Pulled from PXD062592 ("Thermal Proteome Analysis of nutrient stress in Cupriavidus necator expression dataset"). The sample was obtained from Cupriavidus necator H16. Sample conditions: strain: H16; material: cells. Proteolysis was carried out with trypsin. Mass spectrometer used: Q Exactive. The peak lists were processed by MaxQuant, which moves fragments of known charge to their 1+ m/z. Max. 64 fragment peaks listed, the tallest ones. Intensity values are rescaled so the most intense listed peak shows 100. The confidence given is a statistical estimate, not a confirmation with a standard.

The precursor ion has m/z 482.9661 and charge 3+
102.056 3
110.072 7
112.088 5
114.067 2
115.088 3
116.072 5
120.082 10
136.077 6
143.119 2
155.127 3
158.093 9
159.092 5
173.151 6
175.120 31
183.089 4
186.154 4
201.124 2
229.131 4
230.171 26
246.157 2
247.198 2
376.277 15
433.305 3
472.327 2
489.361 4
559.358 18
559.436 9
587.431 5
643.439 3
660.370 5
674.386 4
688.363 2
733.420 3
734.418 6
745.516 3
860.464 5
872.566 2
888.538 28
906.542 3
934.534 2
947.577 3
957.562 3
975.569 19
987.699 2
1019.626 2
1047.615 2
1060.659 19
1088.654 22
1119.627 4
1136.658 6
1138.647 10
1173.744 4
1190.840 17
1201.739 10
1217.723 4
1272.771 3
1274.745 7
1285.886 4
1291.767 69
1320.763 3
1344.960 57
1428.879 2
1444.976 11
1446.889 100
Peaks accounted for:
- R-NH3 immonium, 112.088
- y1-NH3, 158.093
- W immonium, 159.092
- y1, 175.120
- y2-NH3, 229.131
- cleaved tag, 230.171
- y2, 246.157
- y4, 472.327
- y5, 559.358
- a1, 559.436
- b1, 587.431
- y6, 674.386
- a2, 745.516
- y7, 860.464
- b3, 888.538
- a4, 947.577
- b4-H2O, 957.562
- b4, 975.569
- a5, 1060.659
- b5, 1088.654
- a6, 1173.744
- b6, 1201.739
- b7, 1272.771
- precursor, 1446.889
Call: [TMT6plex]-K[TMT6plex]WDSLLAR - confident
Molecular formula: C61[13C]8H113N15[15N]2O16 | Backbone bonds with an ion: 7 of 7 | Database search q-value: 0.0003 | Species: Cupriavidus necator | Measured neutral mass: 1445.876 Da | Specificity: one end was not made by the enzyme | Order not shown by the fragments: none